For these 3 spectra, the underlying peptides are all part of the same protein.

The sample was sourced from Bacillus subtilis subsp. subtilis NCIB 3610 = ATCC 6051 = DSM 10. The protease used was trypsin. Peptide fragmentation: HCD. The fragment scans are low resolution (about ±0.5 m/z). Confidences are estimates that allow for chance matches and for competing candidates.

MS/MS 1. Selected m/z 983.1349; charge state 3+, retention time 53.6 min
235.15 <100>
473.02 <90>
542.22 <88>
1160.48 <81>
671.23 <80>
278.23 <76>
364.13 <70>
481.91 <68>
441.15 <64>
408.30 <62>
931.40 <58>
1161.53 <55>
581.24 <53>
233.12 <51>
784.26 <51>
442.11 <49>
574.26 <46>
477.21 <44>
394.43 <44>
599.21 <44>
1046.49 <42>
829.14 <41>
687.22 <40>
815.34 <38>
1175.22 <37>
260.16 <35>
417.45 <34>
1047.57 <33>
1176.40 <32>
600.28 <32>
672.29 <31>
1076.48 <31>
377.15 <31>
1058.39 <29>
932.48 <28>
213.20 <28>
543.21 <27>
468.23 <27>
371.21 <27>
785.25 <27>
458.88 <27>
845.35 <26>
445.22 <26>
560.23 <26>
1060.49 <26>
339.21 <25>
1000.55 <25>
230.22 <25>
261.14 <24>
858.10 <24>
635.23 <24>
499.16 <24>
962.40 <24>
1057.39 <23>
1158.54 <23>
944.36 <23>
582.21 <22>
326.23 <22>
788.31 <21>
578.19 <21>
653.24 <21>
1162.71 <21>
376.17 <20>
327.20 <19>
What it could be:
1. EMKPLPHEITGPDNDLNDFIETYMK: 99%
Ions assigned: 542.22: y4, 1160.48: y9, 671.23: y5, 278.23: y2, 481.91: b8²⁺, 441.15: y3, 931.40: y7, 1161.53: y9 isotope, 581.24: b5-H2O or y9²⁺, 233.12: a2, 784.26: y6, 599.21: b5, 1046.49: y8, 1175.22: y20²⁺, 417.45: b7²⁺, 1047.57: y8 isotope, 672.29: y5 isotope, 1058.39: y18²⁺ or b9-NH3, 932.48: y7 isotope, 543.21: y4 isotope, 468.23: b4-H2O, 371.21: b3-H2O, 785.25: y6 isotope, 858.10: y14²⁺, 962.40: b8, 1158.54: b10-H2O, 944.36: b8-H2O, 653.24: y5-H2O

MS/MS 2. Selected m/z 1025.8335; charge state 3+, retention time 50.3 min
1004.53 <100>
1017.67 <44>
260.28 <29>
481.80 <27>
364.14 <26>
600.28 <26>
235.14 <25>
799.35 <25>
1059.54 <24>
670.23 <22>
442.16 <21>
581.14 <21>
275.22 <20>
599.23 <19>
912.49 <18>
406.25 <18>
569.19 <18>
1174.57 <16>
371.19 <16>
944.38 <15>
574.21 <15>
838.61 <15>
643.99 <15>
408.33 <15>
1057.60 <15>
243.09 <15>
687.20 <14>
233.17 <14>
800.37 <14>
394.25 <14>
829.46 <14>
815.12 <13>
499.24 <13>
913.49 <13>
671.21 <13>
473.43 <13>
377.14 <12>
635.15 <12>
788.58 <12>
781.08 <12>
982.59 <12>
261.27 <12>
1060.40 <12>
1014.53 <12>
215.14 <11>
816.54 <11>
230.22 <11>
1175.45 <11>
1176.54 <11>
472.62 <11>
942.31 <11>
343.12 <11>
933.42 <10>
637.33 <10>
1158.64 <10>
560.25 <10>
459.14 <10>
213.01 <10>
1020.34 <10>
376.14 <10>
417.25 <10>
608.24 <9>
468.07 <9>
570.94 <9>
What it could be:
1. EMKPLPHEITGPDNDLNDFIETYMKK: 99%
Ions assigned: 481.80: b8²⁺, 799.35: y6, 1059.54: y8, 670.23: y5, 275.22: y2, 599.23: b5, 912.49: y7, 406.25: y3, 569.19: y4, 1174.57: y9, 371.19: b3-H2O, 1057.60: y18²⁺ or b9-H2O, 243.09: b2-H2O, 233.17: a2, 800.37: y6 isotope, 913.49: y7 isotope, 671.21: y5 isotope, 1060.40: y8 isotope, 1175.45: y9 isotope, 417.25: b7²⁺

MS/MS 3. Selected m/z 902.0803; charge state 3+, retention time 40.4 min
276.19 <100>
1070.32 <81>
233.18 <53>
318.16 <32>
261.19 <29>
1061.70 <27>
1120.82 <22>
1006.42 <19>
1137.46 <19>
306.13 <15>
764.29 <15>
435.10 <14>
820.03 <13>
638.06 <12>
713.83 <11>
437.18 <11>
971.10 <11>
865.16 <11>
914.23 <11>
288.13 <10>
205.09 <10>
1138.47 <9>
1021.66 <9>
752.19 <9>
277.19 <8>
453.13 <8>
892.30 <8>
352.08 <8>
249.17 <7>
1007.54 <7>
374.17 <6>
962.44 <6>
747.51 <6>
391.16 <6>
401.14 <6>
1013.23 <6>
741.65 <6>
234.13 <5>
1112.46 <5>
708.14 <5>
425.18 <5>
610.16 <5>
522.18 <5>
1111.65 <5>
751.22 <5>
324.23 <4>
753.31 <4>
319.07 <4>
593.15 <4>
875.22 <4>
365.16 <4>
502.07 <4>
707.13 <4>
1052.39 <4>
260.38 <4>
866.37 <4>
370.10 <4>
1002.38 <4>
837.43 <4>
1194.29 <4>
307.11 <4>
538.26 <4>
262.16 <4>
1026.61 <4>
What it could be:
1. IFGFTPTNGMHNIHMNQGNAMDTR: 99%
Ions assigned: 276.19: y2, 1070.32: y19²⁺, 233.18: a2, 318.16: b3, 261.19: b2, 1120.82: y20²⁺, 1006.42: y9, 1137.46: y10, 764.29: y7, 820.03: y14²⁺, 638.06: y11²⁺, 713.83: y19³⁺, 437.18: a4, 971.10: b17²⁺ or y17²⁺, 914.23: y16²⁺, 1138.47: y10 isotope, 1021.66: y18²⁺, 892.30: y8, 1007.54: y9 isotope, 374.17: y3-NH3, 391.16: y3, 522.18: y4, 751.22: y13²⁺, 538.26: a5

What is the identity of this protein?
Uncharacterized protein YukJ (yukJ, C0SPB1).

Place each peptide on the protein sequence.
EMKPLPHEITGPDNDLNDFIETYMK (101-125), EMKPLPHEITGPDNDLNDFIETYMKK (101-126), IFGFTPTNGMHNIHMNQGNAMDTR (150-173).

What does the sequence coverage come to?
Coverage by residue: 50 of 225 (22%).